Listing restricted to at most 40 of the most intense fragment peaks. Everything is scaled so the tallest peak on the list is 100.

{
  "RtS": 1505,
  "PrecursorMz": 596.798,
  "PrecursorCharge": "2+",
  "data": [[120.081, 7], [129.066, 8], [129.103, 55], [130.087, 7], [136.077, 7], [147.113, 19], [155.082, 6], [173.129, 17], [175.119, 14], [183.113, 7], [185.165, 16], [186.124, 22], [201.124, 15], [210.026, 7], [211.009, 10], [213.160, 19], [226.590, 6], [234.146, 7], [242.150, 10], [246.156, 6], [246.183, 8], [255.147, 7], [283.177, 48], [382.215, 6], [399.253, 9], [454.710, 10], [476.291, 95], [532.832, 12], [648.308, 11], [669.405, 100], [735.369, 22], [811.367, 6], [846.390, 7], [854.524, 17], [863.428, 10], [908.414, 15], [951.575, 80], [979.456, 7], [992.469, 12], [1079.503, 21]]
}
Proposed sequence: LSEQSSWEVK
Assignment confidence: 0.99
Calculated mass: 1191.5772 Da
Bond coverage: 6 of 9
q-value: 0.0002
Observed mass: 1191.581 Da
Stretches of unproven order: S5-E8
Labelled peaks:
y1-H2O	129.103
y6	735.369
y9	1079.503
y1	147.113
a2	173.129
b2	201.124
y8	992.469
y7	863.428
y2	246.183
b2-H2O	183.113
y1-NH3	130.087

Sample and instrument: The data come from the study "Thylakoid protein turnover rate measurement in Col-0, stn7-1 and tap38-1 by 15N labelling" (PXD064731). The sample analysed here came from Arabidopsis thaliana. Sample conditions: strain: Col-0; genotype: wild type; treatment: 15N metabolic labelling. The protein sample was treated with trypsin for digestion. Fragmentation by HCD; spectra measured on Orbitrap Exploris 240.